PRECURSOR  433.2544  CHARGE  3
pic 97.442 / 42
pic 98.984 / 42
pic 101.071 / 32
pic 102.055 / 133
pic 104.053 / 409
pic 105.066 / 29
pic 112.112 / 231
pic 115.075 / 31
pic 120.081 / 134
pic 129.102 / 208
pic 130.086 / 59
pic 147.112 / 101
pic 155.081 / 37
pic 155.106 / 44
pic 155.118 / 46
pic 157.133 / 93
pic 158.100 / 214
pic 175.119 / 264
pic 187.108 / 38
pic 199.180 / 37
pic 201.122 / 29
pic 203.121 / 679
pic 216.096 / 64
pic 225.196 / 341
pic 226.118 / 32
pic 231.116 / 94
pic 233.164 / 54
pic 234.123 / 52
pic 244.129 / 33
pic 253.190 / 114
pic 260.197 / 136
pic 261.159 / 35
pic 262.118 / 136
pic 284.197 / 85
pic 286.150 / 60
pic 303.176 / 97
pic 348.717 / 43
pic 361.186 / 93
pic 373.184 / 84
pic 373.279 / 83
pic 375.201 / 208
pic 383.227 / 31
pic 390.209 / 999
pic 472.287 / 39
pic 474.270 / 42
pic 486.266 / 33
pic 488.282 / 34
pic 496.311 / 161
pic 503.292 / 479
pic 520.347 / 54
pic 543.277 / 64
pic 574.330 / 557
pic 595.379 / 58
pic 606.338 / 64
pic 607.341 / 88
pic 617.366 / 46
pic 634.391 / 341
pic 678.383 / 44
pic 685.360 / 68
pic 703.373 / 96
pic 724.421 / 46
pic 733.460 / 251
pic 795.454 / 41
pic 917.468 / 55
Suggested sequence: (+26)-LLKDVEALSQR - 0.85
Modifications: an acetaldehyde adduct on the N-terminus; Precursor mass error: +0.9 ppm; Matched intensity: 48%; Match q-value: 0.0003; Residues whose order the peaks leave open: L1-L2
Peak identities:
immonium Q 101.071
immonium E 102.055
a1 112.112
y1 175.119
internal LS 201.122
internal SQ 216.096
a2 225.196
internal KD 244.129
b2 253.190
y2-17 286.150
y2 303.176
y3-17 373.184
y3 390.209
y4-17 486.266
b4 496.311
y4 503.292
y5 574.330
b5 595.379
y6-18 685.360
y6 703.373
b6 724.421
b7 795.454
y8 917.468

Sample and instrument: Sample organism: Mus musculus. Recorded for this sample: material: whole brain lysate immunoprecipitate; treatment: control IgG IP; extract: gel plug in-gel tryptic digest. The peptides come from proteins digested with trypsin. Fragment spectra were generated by HCD and measured on Q Exactive Plus.